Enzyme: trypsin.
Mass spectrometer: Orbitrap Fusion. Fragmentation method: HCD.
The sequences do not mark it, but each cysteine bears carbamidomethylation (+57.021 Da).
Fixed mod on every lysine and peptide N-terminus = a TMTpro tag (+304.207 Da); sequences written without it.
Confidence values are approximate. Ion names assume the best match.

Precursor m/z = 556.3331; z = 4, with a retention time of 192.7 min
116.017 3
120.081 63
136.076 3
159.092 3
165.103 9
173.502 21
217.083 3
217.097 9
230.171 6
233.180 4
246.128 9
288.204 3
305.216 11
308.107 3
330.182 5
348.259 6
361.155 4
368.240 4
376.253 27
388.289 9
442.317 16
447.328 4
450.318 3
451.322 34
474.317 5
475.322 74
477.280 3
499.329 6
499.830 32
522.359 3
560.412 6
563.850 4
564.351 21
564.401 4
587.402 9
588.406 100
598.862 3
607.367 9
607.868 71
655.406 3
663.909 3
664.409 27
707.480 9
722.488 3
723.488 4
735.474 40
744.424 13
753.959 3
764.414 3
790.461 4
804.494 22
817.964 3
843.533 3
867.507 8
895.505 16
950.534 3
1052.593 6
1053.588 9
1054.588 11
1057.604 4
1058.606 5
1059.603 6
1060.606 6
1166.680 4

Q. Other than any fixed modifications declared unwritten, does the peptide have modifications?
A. No, there is none to report.

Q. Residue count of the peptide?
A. 11 residues.

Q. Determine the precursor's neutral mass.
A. Computed: 2221.303 Da. Method: (m/z − 1.00728) × 4.

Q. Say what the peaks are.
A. 451.322 = y1 +K, 442.317 = y2^2 +K, 499.830 = y3^2 +D, 564.351 = y4^2 +E, 607.868 = y5^2 +S, 664.409 = y6^2 +L, 744.424 = y7^2 +C, 817.964 = y8^2 +F, 376.253 = b1 +A, 475.322 = b2 +V, 588.406 = b3 +L, 735.474 = b4 +F, 895.505 = b5 +C, 598.862 = y5-H2O^2, 655.406 = y6-H2O^2, 348.259 = a1, 447.328 = a2, 560.412 = a3, 707.480 = a4, 867.507 = a5, 217.083 = int SE, 308.107 = int FC, 361.155 = int CLS, 764.414 = int SEDK, 120.081 = Imm-F, 305.216 = whole tag

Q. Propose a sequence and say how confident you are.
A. AVLFCLSEDKK, very strong

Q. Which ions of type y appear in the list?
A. y1, y2, y3, y4, y5, y6, y7 and y8.

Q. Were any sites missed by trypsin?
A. 1 (after K10).

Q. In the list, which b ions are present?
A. b1, b2, b3, b4 and b5.

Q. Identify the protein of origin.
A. Cofilin-1 (Cfl1, P18760), residues 35 to 45.